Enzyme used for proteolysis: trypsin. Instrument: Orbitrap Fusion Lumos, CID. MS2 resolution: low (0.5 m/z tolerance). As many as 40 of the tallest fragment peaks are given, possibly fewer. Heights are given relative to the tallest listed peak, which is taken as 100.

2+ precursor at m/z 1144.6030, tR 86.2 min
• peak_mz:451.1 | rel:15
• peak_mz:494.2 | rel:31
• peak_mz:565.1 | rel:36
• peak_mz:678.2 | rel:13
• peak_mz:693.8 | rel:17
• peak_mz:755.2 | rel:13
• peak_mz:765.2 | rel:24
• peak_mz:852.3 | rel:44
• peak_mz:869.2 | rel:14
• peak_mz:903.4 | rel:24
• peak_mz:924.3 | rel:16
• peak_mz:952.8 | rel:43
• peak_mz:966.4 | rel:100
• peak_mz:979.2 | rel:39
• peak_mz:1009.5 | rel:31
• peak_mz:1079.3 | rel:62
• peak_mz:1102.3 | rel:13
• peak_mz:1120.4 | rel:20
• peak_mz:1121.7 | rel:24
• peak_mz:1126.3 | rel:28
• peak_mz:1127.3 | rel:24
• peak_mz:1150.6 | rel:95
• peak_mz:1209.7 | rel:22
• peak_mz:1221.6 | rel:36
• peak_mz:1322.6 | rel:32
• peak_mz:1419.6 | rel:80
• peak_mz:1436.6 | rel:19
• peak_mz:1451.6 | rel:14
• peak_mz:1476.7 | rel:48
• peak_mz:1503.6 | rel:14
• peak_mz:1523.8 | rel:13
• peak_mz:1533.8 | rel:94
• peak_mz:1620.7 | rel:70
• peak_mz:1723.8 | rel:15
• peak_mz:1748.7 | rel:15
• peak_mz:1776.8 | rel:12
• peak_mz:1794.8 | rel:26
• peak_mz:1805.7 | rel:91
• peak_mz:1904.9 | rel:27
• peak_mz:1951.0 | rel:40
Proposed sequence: GNVIVGQSGGPTAAINSSLAGVYR
Match probability: 99%
Other candidates: -
Mods: none
Precursor error: -0.3 ppm
Matched intensity: 85%
Residues the ladder does not order: G1-V3, I15-N16, G21-V22, Y23-R24
Assignments: 966.4 y9 or b11, 1150.6 y11, 1533.8 y16, 1805.7 y19, 1419.6 y14, 1620.7 y17, 1079.3 y10, 1476.7 y15, 852.3 y8 or b10-NH3, 952.8 y20++, 1951.0 b22, 565.1 y5, 1221.6 y12, 1322.6 y13, 494.2 y4, 1009.5 y21++, 1904.9 y20, 1794.8 b20, 903.4 y19++, 765.2 y7, 1209.7 b14, 1120.4 b13-H2O, 1436.6 b16, 1748.7 y18, 1723.8 b19, 869.2 b10, 678.2 y6, 1523.8 b17, 755.2 b8, 1776.8 b20-H2O